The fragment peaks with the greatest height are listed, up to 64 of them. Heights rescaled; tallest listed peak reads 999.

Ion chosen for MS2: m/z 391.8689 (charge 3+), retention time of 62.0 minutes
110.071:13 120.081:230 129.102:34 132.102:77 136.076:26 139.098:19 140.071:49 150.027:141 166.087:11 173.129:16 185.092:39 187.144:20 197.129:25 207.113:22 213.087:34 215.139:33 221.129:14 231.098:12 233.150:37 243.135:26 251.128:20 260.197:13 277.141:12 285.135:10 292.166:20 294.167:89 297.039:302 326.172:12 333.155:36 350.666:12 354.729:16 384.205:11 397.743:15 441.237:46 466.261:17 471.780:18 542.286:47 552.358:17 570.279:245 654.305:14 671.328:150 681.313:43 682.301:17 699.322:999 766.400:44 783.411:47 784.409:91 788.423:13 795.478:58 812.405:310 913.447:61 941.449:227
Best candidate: RHFEELETI
ID confidence: 0.99
PTMs: none; Calculated monoisotopic mass: 1172.5826 Da; Mass error: +1.9 ppm; Share of listed intensity explained: 72%; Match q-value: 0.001; Neutral mass: 1172.585 Da; Residues the ladder does not order: R1-H2
Explained peaks: 132.10 is y1 | 233.15 is y2 | 294.17 is b2 | 441.24 is b3 | 570.28 is b4 | 699.32 is b5 | 812.41 is b6 | 941.45 is b7 | 215.14 is y2-H2O | 277.14 is b2-NH3 | 681.31 is b5-H2O | 682.30 is b5-NH3 | 542.29 is a4 | 671.33 is a5 | 784.41 is a6 | 913.45 is a7 | 213.09 is int ET-H2O | 231.10 is int ET | 243.14 is int EL | 285.14 is int HF | 110.07 is imm(H) | 120.08 is imm(F)

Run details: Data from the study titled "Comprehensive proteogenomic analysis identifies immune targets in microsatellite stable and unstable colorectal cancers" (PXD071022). Origin (species): Homo sapiens. Recorded for this sample: material: primary tumor tissue (colon); clinical group: colorectal adenocarcinoma; extract: HLA class I peptides (W6/32 immunoprecipitation). These are peptides measured without any protease digest. These spectra were measured on Orbitrap Ascend.